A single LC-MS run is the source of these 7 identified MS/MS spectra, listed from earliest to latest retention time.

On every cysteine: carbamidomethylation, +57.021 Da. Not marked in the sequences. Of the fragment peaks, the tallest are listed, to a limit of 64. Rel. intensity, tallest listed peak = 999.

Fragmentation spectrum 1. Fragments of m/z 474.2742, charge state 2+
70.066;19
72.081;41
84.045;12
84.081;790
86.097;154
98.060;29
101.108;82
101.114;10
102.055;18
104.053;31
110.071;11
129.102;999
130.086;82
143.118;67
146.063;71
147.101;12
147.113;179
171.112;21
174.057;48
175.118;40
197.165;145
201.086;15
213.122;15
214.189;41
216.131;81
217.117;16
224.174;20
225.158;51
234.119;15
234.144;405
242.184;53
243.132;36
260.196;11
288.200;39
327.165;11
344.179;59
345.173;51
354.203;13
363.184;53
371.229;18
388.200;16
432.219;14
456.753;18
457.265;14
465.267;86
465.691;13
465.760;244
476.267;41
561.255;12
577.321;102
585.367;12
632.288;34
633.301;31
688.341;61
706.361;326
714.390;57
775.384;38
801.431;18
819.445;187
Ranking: {"KIETLESK": "very high"}
Chemical formula: C41H74N10O15 | Calculated monoisotopic mass: 946.5335 Da | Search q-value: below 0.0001 | Precursor neutral mass: 946.534 Da | Residues the ladder does not order: none
Annotated peaks:
70.066;19 = ?
72.081;41 = ?
84.045;12 = Imm-E-H2O
84.081;790 = Imm-K-NH3
86.097;154 = Imm-L/I
98.060;29 = ?
101.108;82 = a1
101.114;10 = ?
102.055;18 = Imm-E
104.053;31 = ?
110.071;11 = ?
129.102;999 = y1-H2O
130.086;82 = y1-NH3
143.118;67 = ?
146.063;71 = ?
147.101;12 = ?
147.113;179 = y1
171.112;21 = ?
174.057;48 = ?
175.118;40 = ?
197.165;145 = ?
201.086;15 = ?
213.122;15 = ?
214.189;41 = a2
216.131;81 = y2-H2O
217.117;16 = y2-NH3
224.174;20 = b2-H2O
225.158;51 = b2-NH3
234.119;15 = ?
234.144;405 = y2
242.184;53 = b2
243.132;36 = int IE
260.196;11 = ?
288.200;39 = ?
327.165;11 = ?
344.179;59 = int IET
345.173;51 = y3-H2O
354.203;13 = b3-NH3
363.184;53 = y3
371.229;18 = b3
388.200;16 = ?
432.219;14 = ?
456.753;18 = ?
457.265;14 = int IETL
465.267;86 = precursor-H2O 2+
465.691;13 = ?
465.760;244 = precursor-NH3 2+
476.267;41 = y4
561.255;12 = ?
577.321;102 = y5
585.367;12 = b5
632.288;34 = ?
633.301;31 = ?
688.341;61 = y6-H2O
706.361;326 = y6
714.390;57 = b6
775.384;38 = ?
801.431;18 = b7
819.445;187 = y7

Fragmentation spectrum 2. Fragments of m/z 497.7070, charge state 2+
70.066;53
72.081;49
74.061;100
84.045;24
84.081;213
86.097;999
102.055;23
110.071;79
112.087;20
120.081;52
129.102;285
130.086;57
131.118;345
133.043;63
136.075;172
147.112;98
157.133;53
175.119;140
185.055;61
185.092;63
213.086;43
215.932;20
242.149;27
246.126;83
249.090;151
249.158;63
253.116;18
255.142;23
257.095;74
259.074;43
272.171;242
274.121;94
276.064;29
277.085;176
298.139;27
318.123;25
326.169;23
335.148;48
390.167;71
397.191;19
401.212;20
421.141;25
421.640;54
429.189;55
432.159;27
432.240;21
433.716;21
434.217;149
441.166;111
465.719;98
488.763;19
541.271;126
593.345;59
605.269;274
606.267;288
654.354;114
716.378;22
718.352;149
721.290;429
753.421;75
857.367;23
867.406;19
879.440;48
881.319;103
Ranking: {"LCDGDVCR": "very high"}
Chemical formula: C37H63N13O15S2 | Calculated monoisotopic mass: 993.4008 Da | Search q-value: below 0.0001 | Precursor neutral mass: 993.399 Da | Residues the ladder does not order: G4-D5
Annotated peaks:
70.066;53 = ?
72.081;49 = Imm-V
74.061;100 = ?
84.045;24 = ?
84.081;213 = ?
86.097;999 = Imm-L/I
102.055;23 = ?
110.071;79 = ?
112.087;20 = Imm-R-NH3
120.081;52 = ?
129.102;285 = ?
130.086;57 = ?
131.118;345 = ?
133.043;63 = Imm-C(cam)
136.075;172 = ?
147.112;98 = ?
157.133;53 = ?
175.119;140 = y1
185.055;61 = ?
185.092;63 = ?
213.086;43 = ?
215.932;20 = ?
242.149;27 = ?
246.126;83 = a2
249.090;151 = ?
249.158;63 = ?
253.116;18 = ?
255.142;23 = ?
257.095;74 = ?
259.074;43 = ?
272.171;242 = ?
274.121;94 = b2
276.064;29 = ?
277.085;176 = ?
298.139;27 = ?
318.123;25 = y2-NH3
326.169;23 = ?
335.148;48 = y2
390.167;71 = ?
397.191;19 = ?
401.212;20 = ?
421.141;25 = ?
421.640;54 = ?
429.189;55 = ?
432.159;27 = y7-H2O 2+
432.240;21 = ?
433.716;21 = ?
434.217;149 = y3
441.166;111 = y7 2+
465.719;98 = ?
488.763;19 = ?
541.271;126 = ?
593.345;59 = ?
605.269;274 = ?
606.267;288 = y5
654.354;114 = ?
716.378;22 = ?
718.352;149 = ?
721.290;429 = y6
753.421;75 = ?
857.367;23 = ?
867.406;19 = ?
879.440;48 = ?
881.319;103 = y7
Further peaks fit a co-eluting peptide: M(+15.99)ELGM(+15.99)EPR/2 at m/z 497.72, with y2 at 272.171 | b2 at 277.085 | b3 at 390.167 | y3 at 401.212 | y5 at 605.269 | y6 at 718.352

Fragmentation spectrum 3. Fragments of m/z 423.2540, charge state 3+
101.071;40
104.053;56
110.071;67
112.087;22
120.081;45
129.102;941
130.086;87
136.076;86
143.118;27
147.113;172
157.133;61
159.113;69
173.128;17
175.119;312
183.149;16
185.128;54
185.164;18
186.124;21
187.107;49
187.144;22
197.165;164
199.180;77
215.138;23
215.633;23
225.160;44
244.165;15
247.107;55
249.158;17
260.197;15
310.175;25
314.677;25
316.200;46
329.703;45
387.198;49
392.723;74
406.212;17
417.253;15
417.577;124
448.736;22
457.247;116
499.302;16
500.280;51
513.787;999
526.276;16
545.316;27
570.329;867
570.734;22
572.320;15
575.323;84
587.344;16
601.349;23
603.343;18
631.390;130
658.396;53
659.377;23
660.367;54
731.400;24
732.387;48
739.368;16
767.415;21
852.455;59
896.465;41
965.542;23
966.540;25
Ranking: {"KIIEQIRPDR": "very high"}
Chemical formula: C55H98N18O16 | Calculated monoisotopic mass: 1266.7408 Da | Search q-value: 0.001 | Precursor neutral mass: 1266.740 Da | Residues the ladder does not order: Q5-R7, P8-D9
Annotated peaks:
101.071;40 = Imm-Q
104.053;56 = ?
110.071;67 = ?
112.087;22 = Imm-R-NH3
120.081;45 = ?
129.102;941 = ?
130.086;87 = ?
136.076;86 = ?
143.118;27 = ?
147.113;172 = ?
157.133;61 = ?
159.113;69 = ?
173.128;17 = ?
175.119;312 = y1
183.149;16 = ?
185.128;54 = ?
185.164;18 = ?
186.124;21 = ?
187.107;49 = ?
187.144;22 = ?
197.165;164 = ?
199.180;77 = ?
215.138;23 = ?
215.633;23 = ?
225.160;44 = b2-NH3
244.165;15 = ?
247.107;55 = ?
249.158;17 = ?
260.197;15 = ?
310.175;25 = ?
314.677;25 = ?
316.200;46 = ?
329.703;45 = ?
387.198;49 = y3
392.723;74 = y6 2+
406.212;17 = ?
417.253;15 = precursor-H2O 3+
417.577;124 = precursor-NH3 3+
448.736;22 = y7-NH3 2+
457.247;116 = y7 2+
499.302;16 = ?
500.280;51 = ?
513.787;999 = y8 2+
526.276;16 = y4-NH3
545.316;27 = ?
570.329;867 = y9 2+
570.734;22 = ?
572.320;15 = ?
575.323;84 = ?
587.344;16 = ?
601.349;23 = ?
603.343;18 = ?
631.390;130 = ?
658.396;53 = ?
659.377;23 = ?
660.367;54 = ?
731.400;24 = ?
732.387;48 = ?
739.368;16 = ?
767.415;21 = y6-NH3
852.455;59 = ?
896.465;41 = y7-NH3
965.542;23 = ?
966.540;25 = ?

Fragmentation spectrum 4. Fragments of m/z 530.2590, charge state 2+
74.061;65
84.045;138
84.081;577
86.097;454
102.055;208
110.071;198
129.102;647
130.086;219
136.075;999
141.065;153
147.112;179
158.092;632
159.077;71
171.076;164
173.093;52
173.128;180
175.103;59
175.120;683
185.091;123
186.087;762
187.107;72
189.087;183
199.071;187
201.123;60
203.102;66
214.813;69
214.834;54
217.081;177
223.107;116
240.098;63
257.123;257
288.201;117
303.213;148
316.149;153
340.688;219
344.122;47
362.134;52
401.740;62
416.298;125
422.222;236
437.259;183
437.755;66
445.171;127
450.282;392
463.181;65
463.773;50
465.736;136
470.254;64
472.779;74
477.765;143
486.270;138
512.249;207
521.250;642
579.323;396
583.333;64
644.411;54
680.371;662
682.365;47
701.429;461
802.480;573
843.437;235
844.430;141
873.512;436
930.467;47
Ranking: {"ESYTEFKR": "very high"}
Chemical formula: C47H70N12O16 | Calculated monoisotopic mass: 1058.5033 Da | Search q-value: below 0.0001 | Precursor neutral mass: 1058.503 Da | Residues the ladder does not order: none
Annotated peaks:
74.061;65 = Imm-T
84.045;138 = Imm-E-H2O
84.081;577 = Imm-K-NH3
86.097;454 = ?
102.055;208 = a1
110.071;198 = ?
129.102;647 = ?
130.086;219 = ?
136.075;999 = Imm-Y
141.065;153 = ?
147.112;179 = ?
158.092;632 = y1-NH3
159.077;71 = ?
171.076;164 = ?
173.093;52 = ?
173.128;180 = ?
175.103;59 = ?
175.120;683 = y1
185.091;123 = ?
186.087;762 = ?
187.107;72 = ?
189.087;183 = a2
199.071;187 = b2-H2O
201.123;60 = ?
203.102;66 = ?
214.813;69 = ?
214.834;54 = ?
217.081;177 = b2
223.107;116 = ?
240.098;63 = ?
257.123;257 = ?
288.201;117 = ?
303.213;148 = y2
316.149;153 = ?
340.688;219 = y5 2+
344.122;47 = ?
362.134;52 = b3-H2O
401.740;62 = ?
416.298;125 = ?
422.222;236 = y6 2+
437.259;183 = ?
437.755;66 = ?
445.171;127 = ?
450.282;392 = y3
463.181;65 = b4-H2O
463.773;50 = ?
465.736;136 = y7 2+
470.254;64 = ?
472.779;74 = ?
477.765;143 = ?
486.270;138 = ?
512.249;207 = ?
521.250;642 = precursor-H2O 2+
579.323;396 = y4
583.333;64 = ?
644.411;54 = ?
680.371;662 = y5
682.365;47 = ?
701.429;461 = ?
802.480;573 = ?
843.437;235 = y6
844.430;141 = ?
873.512;436 = ?
930.467;47 = y7
Further peaks fit a co-eluting peptide: NAATGLDIKR/2 at m/z 529.80, with b2 at 186.087 | b3 at 257.123 | y3 at 416.298 | y5 at 644.411 | y6 at 701.429 | y7 at 802.480 | y8 at 873.512

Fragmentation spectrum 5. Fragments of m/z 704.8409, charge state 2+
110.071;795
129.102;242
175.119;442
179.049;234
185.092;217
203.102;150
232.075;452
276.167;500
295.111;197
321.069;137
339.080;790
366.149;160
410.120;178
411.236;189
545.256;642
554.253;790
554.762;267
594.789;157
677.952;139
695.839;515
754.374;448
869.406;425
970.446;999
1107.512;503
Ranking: {"TTVHTDYSVETR": "very high"}
Chemical formula: C59H93N17O23 | Calculated monoisotopic mass: 1407.6630 Da | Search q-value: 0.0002 | Precursor neutral mass: 1407.667 Da | Residues the ladder does not order: Y7-E10
Annotated peaks:
110.071;795 = Imm-H
129.102;242 = ?
175.119;442 = y1
179.049;234 = ?
185.092;217 = b2-H2O
203.102;150 = b2
232.075;452 = ?
276.167;500 = y2
295.111;197 = ?
321.069;137 = ?
339.080;790 = ?
366.149;160 = ?
410.120;178 = ?
411.236;189 = ?
545.256;642 = y9-H2O 2+
554.253;790 = y9 2+
554.762;267 = ?
594.789;157 = y10-H2O 2+
677.952;139 = ?
695.839;515 = precursor-H2O 2+
754.374;448 = y6
869.406;425 = y7
970.446;999 = y8
1107.512;503 = y9

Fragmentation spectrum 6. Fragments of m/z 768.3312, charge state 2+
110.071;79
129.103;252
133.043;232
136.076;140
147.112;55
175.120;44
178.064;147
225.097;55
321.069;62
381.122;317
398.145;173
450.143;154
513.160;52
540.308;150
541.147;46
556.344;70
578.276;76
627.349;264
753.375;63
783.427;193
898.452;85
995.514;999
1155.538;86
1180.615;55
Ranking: {"YGCCPDGVSPAAGPK": "very high"}
Chemical formula: C64H98N18O22S2 | Calculated monoisotopic mass: 1534.6544 Da | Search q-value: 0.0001 | Precursor neutral mass: 1534.648 Da | Residues the ladder does not order: Y1-C3, G7-V8, P10-P14
Annotated peaks:
110.071;79 = ?
129.103;252 = y1-H2O
133.043;232 = Imm-C(cam)
136.076;140 = Imm-Y
147.112;55 = y1
175.120;44 = ?
178.064;147 = ?
225.097;55 = ?
321.069;62 = int CC
381.122;317 = b3
398.145;173 = ?
450.143;154 = ?
513.160;52 = ?
540.308;150 = y6
541.147;46 = b4
556.344;70 = ?
578.276;76 = y12 2+
627.349;264 = y7
753.375;63 = ?
783.427;193 = y9
898.452;85 = y10
995.514;999 = y11
1155.538;86 = y12
1180.615;55 = ?

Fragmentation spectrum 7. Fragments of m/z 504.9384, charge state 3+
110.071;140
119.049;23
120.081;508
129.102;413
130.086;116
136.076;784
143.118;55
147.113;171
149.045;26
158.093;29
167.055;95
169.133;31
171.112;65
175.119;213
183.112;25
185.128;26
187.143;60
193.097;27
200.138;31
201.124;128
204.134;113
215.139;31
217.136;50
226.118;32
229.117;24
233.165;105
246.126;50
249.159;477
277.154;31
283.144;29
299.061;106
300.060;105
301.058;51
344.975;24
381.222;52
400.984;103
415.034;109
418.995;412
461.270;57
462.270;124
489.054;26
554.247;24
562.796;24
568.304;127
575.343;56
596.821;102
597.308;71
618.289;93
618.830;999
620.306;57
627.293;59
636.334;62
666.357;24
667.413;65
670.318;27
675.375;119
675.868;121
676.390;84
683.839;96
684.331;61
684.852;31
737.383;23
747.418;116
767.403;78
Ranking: {"YITTMRPQYALR": "high"}
Chemical formula: C68H109N19O18S | Calculated monoisotopic mass: 1511.7919 Da | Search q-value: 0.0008 | Precursor neutral mass: 1511.793 Da | Residues the ladder does not order: T4-R6, P7-L11
Annotated peaks:
110.071;140 = ?
119.049;23 = ?
120.081;508 = ?
129.102;413 = ?
130.086;116 = ?
136.076;784 = Imm-Y
143.118;55 = ?
147.113;171 = ?
149.045;26 = ?
158.093;29 = y1-NH3
167.055;95 = ?
169.133;31 = ?
171.112;65 = ?
175.119;213 = y1
183.112;25 = ?
185.128;26 = ?
187.143;60 = ?
193.097;27 = ?
200.138;31 = ?
201.124;128 = ?
204.134;113 = ?
215.139;31 = ?
217.136;50 = ?
226.118;32 = ?
229.117;24 = ?
233.165;105 = ?
246.126;50 = ?
249.159;477 = a2
277.154;31 = b2
283.144;29 = ?
299.061;106 = ?
300.060;105 = ?
301.058;51 = ?
344.975;24 = ?
381.222;52 = ?
400.984;103 = ?
415.034;109 = ?
418.995;412 = ?
461.270;57 = ?
462.270;124 = ?
489.054;26 = ?
554.247;24 = ?
562.796;24 = ?
568.304;127 = y9 2+
575.343;56 = ?
596.821;102 = ?
597.308;71 = ?
618.289;93 = ?
618.830;999 = y10 2+
620.306;57 = ?
627.293;59 = ?
636.334;62 = ?
666.357;24 = y11-H2O 2+
667.413;65 = ?
670.318;27 = ?
675.375;119 = y11 2+
675.868;121 = ?
676.390;84 = ?
683.839;96 = ?
684.331;61 = ?
684.852;31 = ?
737.383;23 = ?
747.418;116 = y6
767.403;78 = ?

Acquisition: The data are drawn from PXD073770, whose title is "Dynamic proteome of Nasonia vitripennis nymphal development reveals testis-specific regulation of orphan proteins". Organism: Nasonia vitripennis. Digestion protease: trypsin. Acquisition was done on Q Exactive HF.